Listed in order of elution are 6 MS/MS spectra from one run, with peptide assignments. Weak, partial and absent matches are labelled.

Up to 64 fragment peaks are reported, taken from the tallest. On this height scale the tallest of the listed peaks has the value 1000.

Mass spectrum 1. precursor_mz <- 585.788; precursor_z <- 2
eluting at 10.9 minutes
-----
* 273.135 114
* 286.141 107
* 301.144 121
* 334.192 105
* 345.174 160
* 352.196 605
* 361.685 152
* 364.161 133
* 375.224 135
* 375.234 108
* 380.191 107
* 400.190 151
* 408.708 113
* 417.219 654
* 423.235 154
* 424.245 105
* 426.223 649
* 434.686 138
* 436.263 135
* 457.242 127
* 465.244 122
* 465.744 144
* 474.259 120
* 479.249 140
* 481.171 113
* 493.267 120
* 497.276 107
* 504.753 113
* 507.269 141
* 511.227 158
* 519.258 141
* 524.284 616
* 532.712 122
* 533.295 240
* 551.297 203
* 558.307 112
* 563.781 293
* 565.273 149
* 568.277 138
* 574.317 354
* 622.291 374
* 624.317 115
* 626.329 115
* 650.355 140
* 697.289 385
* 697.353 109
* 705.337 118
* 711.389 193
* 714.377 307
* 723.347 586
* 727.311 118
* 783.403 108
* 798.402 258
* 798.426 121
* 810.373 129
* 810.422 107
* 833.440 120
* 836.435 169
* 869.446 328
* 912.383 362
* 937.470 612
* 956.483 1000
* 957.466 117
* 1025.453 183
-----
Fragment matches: nothing assigned
Ranked matches: not identified

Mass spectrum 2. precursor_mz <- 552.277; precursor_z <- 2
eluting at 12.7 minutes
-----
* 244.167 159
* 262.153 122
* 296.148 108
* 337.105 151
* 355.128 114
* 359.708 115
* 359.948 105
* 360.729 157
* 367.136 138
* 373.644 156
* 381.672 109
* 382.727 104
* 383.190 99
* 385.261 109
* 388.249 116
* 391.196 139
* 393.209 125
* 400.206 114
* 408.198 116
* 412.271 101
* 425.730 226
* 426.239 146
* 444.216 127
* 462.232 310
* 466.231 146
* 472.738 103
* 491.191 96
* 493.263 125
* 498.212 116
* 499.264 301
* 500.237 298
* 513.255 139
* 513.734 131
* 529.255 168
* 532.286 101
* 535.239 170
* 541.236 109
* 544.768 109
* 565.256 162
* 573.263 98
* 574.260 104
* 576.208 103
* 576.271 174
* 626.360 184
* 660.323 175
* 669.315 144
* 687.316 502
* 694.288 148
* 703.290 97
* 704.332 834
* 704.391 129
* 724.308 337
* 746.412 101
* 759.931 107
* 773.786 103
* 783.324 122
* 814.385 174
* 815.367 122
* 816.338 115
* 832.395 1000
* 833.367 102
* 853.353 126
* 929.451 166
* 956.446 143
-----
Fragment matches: nothing assigned
Ranked matches: unassigned

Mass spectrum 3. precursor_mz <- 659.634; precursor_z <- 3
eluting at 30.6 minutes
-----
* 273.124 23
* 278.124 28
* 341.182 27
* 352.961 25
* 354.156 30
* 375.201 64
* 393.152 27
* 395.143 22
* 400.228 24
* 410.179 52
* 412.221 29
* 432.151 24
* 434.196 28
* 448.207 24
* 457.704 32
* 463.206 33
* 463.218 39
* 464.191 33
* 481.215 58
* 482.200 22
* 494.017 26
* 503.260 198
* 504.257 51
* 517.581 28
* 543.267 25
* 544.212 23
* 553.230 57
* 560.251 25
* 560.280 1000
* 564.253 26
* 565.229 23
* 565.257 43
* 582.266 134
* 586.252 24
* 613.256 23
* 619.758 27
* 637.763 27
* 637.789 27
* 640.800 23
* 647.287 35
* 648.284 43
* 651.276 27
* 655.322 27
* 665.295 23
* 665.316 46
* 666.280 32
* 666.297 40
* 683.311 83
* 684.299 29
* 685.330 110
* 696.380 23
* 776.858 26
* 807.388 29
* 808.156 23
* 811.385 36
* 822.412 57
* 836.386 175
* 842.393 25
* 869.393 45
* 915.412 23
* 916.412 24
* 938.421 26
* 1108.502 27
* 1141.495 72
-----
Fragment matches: 565.257 [y6]; 448.207 [b4]; 560.251 [b11^2]
Ranked matches:
- MMGKPLTSASDYEISAMSG isolated at M+1: unlikely, 25%
- [Carbamidomethyl]-SVQTPDPSHPYGFSNMR: unlikely, 5%
Different peptides fit this precursor.

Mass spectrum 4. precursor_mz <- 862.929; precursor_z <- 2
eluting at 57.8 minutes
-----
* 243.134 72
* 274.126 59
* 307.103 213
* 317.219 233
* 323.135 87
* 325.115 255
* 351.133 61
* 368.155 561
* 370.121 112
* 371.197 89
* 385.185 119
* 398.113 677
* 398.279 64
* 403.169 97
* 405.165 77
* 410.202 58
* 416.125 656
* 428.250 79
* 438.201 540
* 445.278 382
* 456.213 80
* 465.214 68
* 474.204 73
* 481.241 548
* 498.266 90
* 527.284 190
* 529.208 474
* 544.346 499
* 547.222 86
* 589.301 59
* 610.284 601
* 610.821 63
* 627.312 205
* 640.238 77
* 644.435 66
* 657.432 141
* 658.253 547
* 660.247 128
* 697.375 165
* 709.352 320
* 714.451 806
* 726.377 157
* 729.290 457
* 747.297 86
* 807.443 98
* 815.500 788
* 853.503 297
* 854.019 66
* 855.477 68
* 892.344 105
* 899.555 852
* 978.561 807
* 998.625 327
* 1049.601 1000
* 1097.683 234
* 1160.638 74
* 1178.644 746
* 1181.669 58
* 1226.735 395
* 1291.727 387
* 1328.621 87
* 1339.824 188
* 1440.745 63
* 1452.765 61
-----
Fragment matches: 317.219 [y3 +GLK]; 445.278 [y4 +Q]; 544.346 [y5 +V]; 657.432 [y6 +I]; 714.451 [y7 +G]; 815.500 [y8 +T]; 978.561 [y9 +Y]; 1049.601 [y10 +A]; 1178.644 [y11 +E]; 1291.727 [y12 +L]; 726.377 [y13^2 +C[Carbamidomethyl]]; 547.222 [b4]; 747.297 [b6 +EA]; 428.250 [y4-17]; 1160.638 [y11-18]; 416.125 [b3-18]; 529.208 [b4-18]; 658.253 [b5-18]; 729.290 [b6-18]; 892.344 [b7-18]; 243.134 [internal LE]; 474.204 [internal C[Carbamidomethyl]LEA]
Ranked matches:
- [Carbamidomethyl]-ESC[Carbamidomethyl]LEAYTGIVQGLK: unlikely, 35%
- E[Carbamidomethyl]SC[Carbamidomethyl]LEAYTGIVQGLK: unlikely, 25%
These differ only in where the modification sits.

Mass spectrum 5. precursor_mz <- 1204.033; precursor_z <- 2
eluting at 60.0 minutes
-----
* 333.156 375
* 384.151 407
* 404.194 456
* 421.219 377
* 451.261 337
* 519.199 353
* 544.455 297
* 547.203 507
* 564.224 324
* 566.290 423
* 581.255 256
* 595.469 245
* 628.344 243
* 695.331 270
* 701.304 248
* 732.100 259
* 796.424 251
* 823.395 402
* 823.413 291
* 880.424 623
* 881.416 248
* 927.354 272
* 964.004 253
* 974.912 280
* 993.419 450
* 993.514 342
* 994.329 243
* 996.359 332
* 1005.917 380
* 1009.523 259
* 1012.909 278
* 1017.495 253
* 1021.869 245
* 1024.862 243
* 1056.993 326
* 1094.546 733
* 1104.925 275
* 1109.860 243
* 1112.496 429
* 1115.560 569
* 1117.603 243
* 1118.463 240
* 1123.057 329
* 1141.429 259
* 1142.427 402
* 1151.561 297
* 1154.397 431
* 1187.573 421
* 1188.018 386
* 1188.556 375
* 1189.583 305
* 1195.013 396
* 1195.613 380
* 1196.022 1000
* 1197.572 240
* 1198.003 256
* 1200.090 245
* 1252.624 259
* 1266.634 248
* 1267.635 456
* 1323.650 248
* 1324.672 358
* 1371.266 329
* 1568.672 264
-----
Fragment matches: nothing assigned
Ranked matches: none found

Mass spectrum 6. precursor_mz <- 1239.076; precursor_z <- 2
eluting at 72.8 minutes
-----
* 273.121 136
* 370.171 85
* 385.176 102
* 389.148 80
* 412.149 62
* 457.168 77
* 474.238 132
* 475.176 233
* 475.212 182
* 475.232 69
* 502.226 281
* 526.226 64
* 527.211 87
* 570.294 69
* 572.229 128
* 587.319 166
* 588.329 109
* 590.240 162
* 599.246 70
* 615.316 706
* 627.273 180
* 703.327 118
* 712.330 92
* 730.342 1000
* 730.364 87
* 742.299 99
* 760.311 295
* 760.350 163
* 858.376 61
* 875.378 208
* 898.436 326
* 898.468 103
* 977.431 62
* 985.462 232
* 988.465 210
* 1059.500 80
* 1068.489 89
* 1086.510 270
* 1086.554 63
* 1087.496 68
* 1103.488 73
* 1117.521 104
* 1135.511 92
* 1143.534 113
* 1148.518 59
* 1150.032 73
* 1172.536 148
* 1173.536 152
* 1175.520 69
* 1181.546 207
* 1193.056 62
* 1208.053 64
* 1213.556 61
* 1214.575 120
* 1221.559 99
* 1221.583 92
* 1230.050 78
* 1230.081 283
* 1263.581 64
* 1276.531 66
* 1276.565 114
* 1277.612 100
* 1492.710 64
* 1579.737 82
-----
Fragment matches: 474.238 [y4]; 587.319 [y5 +L]; 1087.496 [y10]; 1117.521 [y19^2]; 1172.536 [b9]; 760.350 [b12^2 +FAE]; 1103.488 [b19^2]; 370.171 [y3-17]; 570.294 [y5-17]; 1230.081 [parent-18^2]; 1173.536 [b9 M+1]
Ranked matches:
- ENSEYFFRVFAEN[Deamidated]QAGLSDPR: unlikely, 25%
- ENSEYFFRVFAENQ[Deamidated]AGLSDPR: unlikely, 15%
These differ only in where the modification sits.

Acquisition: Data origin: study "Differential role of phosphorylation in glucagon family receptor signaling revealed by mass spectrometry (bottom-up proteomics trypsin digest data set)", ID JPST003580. Species: Homo sapiens. FreeStyle 293-F lysates; anti-FLAG (or streptavidin) enrichment on AssayMap Bravo; reduction, alkylation, trypsin/Lys-C digest; nanoElute C18 80 min gradient on timsTOF Pro, DDA-PASEF and DIA-PASEF; Mascot search and Skyline quantification. Protease used: trypsin.